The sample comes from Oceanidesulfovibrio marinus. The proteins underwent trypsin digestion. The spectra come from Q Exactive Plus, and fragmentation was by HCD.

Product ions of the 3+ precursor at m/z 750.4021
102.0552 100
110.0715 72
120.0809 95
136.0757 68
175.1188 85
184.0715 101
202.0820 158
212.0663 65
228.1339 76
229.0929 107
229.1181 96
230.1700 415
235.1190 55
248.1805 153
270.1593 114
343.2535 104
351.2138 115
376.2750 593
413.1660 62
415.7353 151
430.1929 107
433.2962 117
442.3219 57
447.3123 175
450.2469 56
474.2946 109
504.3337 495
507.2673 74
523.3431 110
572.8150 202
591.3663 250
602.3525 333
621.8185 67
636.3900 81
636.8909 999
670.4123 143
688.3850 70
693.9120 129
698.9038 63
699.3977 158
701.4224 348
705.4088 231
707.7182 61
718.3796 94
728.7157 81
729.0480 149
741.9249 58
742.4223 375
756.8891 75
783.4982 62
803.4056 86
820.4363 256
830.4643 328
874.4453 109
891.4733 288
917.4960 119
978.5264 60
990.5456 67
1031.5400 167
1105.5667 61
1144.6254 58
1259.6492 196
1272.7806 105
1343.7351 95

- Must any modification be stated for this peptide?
  Yep: a TMT 6/10/11-plex tag on the N-terminus and a TMT 6/10/11-plex tag on K17.

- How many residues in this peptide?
  Its length is 17 residues.

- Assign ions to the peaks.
  immonium E at 102.0552 | internal-SN-H2O at 184.0715 | internal-SN at 202.0820 | internal-QV at 228.1339 | internal-VE at 229.1181 | intact tag at 230.1700 | y1 at 376.2750 | internal-VESN at 430.1929 | y2 at 447.3123 | b2 at 474.2946 | y3 at 504.3337 | y4 at 591.3663 | b3 at 602.3525 | y5-NH3 at 688.3850 | b4 at 701.4224 | y5 at 705.4088 | y6-NH3 at 803.4056 | y6 at 820.4363 | b5 at 830.4643 | y7-NH3 at 874.4453 | y7 at 891.4733 | b6 at 917.4960 | y8 at 990.5456 | b7 at 1031.5400 | y9 at 1105.5667 | b8 at 1144.6254 | b9 at 1259.6492

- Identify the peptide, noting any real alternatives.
  (+229.16)-MIQVESNLDVADNSGAK(+229.16) - 99%

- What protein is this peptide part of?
  Large ribosomal subunit protein uL14 (rplN, A0A6P1ZDW1), residues 1 to 17.

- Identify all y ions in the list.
  y1, y2, y3, y4, y5, y6, y7, y8 and y9.

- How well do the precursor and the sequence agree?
  The calculated m/z comes out at 750.3998, for an error of +3.1 ppm.

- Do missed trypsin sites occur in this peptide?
  No, none.